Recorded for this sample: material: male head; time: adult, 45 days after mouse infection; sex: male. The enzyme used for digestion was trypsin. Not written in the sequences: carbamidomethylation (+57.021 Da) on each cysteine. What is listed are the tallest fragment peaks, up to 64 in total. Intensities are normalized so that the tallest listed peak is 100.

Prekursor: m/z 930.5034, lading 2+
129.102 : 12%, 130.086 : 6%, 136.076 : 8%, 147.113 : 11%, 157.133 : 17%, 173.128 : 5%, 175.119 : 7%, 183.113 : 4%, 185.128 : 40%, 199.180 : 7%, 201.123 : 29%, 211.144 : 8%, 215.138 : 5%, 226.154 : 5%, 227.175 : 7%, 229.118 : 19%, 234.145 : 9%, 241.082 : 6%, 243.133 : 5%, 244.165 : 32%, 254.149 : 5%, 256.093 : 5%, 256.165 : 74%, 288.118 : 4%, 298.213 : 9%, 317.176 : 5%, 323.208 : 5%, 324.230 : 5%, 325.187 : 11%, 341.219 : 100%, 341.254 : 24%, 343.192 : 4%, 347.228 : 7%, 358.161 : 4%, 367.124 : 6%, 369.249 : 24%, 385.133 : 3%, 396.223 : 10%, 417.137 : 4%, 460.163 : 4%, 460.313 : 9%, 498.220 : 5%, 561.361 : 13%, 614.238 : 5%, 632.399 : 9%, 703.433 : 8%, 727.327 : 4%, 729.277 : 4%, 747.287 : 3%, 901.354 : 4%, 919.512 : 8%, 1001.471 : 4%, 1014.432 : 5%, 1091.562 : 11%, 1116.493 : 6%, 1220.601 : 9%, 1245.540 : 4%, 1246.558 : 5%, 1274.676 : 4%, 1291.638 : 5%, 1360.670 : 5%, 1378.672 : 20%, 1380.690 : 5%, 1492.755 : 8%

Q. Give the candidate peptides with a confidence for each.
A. LAAIISAEGDSEAATLLSK (secure)

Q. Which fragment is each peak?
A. [(129.102, "y1-H2O"), (130.086, "y1-NH3"), (147.113, "y1"), (157.133, "a2"), (185.128, "b2"), (234.145, "y2"), (256.165, "b3"), (288.118, "internal-SAE"), (298.213, "internal-AII"), (341.254, "a4"), (347.228, "y3"), (369.249, "b4"), (460.313, "y4"), (561.361, "y5"), (632.399, "y6"), (703.433, "y7"), (919.512, "y9"), (1091.562, "y11"), (1220.601, "y12"), (1291.638, "y13"), (1360.670, "y14-H2O"), (1378.672, "y14")]

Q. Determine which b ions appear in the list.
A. b2, b3 and b4.

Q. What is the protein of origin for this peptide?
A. Prohibitin (A0A5K4FC32), residues 208 to 226.

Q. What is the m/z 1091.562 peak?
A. m/z 1091.562 is y11: the last 11 residues (GDSEAATLLSK), charge 1+.

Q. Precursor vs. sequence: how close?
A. That is an error of +1.9 ppm, since the calculated m/z is 930.5017.